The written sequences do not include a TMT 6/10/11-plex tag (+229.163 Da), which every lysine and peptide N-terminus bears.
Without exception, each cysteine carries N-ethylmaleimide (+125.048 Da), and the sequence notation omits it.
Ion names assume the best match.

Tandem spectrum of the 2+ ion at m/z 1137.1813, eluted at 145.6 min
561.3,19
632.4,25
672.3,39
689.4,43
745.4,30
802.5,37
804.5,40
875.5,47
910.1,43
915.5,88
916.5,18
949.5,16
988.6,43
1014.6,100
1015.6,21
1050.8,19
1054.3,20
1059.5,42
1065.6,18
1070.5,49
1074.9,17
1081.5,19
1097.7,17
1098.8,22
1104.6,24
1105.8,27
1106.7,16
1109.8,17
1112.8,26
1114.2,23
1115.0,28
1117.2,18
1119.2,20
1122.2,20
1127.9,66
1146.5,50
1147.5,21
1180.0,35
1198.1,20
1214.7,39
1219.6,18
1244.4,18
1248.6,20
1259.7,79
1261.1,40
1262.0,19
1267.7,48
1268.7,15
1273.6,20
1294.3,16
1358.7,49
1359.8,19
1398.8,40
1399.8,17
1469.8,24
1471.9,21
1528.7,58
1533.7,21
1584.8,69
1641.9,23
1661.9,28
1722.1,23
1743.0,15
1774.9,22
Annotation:
y4: 561.3
y5: 689.4
y6: 804.5
y7: 875.5
y8: 988.6
y9: 1059.5
y10: 1146.5
y11: 1259.7
y12: 1358.7
y13: 1471.9
y14: 1528.7
y15: 1641.9
y16: 1743.0
b4: 632.4
b5: 745.4
b6: 802.5
b7: 915.5
b8: 1014.6
b10: 1214.7
b12: 1398.8
b13: 1469.8
b14: 1584.8
b9-H2O: 1109.8
b11-H2O: 1267.7
b7 13C: 916.5
b8 13C: 1015.6
y10 13C: 1147.5
b11-H2O 13C: 1268.7
y12 13C: 1359.8
b12 13C: 1399.8
First choice: SLTTLGLVISALADQGAGK, 99%
Calculated mass: 2272.3408 Da; Bond coverage: 13 of 18; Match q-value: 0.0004; Source protein: Kinesin family member 13B (Kif13b, A0A286YCV9); Location: 279-297; Residues whose order the peaks leave open: S1-T3, G16-K19

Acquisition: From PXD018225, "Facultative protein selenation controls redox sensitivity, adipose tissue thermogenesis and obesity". Sample origin: Mus musculus. Protein digestion was performed with trypsin. Setup: LTQ Orbitrap Velos, CID. Fragment masses are of low resolution, good to about 0.5 m/z.